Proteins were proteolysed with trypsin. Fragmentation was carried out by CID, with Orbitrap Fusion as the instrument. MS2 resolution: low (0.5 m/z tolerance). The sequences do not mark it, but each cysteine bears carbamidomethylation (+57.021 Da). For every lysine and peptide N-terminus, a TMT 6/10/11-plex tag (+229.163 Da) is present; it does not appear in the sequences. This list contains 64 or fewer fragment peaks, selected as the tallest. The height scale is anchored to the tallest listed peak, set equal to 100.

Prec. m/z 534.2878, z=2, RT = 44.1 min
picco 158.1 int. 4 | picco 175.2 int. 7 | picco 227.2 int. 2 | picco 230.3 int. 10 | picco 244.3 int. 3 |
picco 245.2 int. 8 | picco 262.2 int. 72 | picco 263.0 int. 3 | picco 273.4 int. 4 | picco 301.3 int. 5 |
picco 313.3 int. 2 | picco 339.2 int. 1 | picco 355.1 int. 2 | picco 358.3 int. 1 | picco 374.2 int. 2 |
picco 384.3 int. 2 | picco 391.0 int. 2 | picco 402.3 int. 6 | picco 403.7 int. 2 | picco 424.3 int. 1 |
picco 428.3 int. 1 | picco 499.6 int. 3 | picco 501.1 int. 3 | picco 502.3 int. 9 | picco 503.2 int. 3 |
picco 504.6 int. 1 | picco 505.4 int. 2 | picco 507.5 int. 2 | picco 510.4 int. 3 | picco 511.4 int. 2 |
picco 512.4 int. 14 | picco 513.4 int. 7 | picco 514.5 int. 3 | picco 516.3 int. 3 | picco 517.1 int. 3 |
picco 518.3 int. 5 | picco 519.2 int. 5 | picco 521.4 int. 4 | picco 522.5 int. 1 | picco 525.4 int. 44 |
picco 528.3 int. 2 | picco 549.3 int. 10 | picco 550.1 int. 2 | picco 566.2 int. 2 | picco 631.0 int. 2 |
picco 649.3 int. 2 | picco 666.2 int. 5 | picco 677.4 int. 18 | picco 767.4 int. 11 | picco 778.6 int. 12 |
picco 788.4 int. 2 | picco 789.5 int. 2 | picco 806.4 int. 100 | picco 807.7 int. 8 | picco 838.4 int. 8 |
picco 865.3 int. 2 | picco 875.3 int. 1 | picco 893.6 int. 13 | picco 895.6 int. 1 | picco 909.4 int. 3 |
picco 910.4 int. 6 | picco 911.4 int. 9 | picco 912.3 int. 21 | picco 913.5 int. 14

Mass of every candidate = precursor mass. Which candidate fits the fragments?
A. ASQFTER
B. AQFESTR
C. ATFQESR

Best fit: C
In terms of matched b and y ions, the counts are 6 for A, 5 for B and 13 for C.

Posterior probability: 99%
Assignments: y1 175.2 | y2 262.2 | y4 519.2 | y6 767.4 | b1 301.3 | b2 402.3 | b3 549.3 | b4 677.4 | b5 806.4 | b6 893.6 | y1-NH3 158.1 | y2-NH3 245.2 | y4-NH3 502.3 | y5-NH3 649.3 | b5-H2O 788.4 | a3 521.4 | p-H2O++ 525.4 | y4-NH3 M+1 503.2 | b3 M+1 550.1 | b5-H2O M+1 789.5